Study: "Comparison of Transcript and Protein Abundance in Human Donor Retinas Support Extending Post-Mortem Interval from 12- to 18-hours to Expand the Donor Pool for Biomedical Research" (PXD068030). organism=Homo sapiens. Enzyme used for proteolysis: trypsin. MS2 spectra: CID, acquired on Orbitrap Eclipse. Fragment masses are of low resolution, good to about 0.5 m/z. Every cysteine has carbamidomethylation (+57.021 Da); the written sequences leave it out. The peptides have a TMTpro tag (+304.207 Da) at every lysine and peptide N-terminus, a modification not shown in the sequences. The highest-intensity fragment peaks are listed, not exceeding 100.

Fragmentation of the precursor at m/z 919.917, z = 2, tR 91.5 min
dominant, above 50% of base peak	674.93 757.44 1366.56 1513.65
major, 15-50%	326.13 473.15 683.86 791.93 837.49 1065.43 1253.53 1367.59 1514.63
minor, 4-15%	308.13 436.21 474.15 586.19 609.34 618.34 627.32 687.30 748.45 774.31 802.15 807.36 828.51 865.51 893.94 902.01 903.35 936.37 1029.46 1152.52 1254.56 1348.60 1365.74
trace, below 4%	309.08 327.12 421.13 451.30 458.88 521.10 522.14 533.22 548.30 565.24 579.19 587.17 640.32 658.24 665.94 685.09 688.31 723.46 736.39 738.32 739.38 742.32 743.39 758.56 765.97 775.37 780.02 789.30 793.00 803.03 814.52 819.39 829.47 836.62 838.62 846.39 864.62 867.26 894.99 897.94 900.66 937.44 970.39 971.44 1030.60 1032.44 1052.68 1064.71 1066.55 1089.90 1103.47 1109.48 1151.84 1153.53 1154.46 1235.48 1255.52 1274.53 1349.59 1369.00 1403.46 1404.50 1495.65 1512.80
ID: MEGNAEESTLFCF
Estimated confidence: 0.99
Modified residues: only the fixed ones; Theoretical neutral mass: 1837.8187 Da; Backbone bonds with an ion: 10 of 12; Source protein: Clathrin heavy chain 1 (CLTC, Q00610); Residues: 206-218; Neutral mass: 1837.819 Da; Specificity: one end was not made by the enzyme; Residues the ladder does not order: G3-N4, C12-F13
Peak identities: b10 (1366.56); b11 (1513.65); y3 (473.15); b10 iso1 (1367.59); b11 iso1 (1514.63); y2 (326.13); b9 (1253.53); b7 (1065.43); y2-H2O (308.13); y6 (774.31); b8 (1152.52); b6 (936.37); b9 iso1 (1254.56); y4 (586.19); b5 (807.36); y5 (687.30); y7 (903.35); y3 iso1 (474.15); b10-H2O (1348.60); b1 (436.21); b7 iso1 (1066.55); y12 (1403.46); y8 (1032.44); b8 iso1 (1153.53); y6 iso1 (775.37); b4 (736.39); b2 (565.24); b9-H2O (1235.48); y5 iso1 (688.31); b5-H2O (789.30); b11-H2O (1495.65); y4 iso1 (587.17); y12 iso1 (1404.50); b6 iso1 (937.44)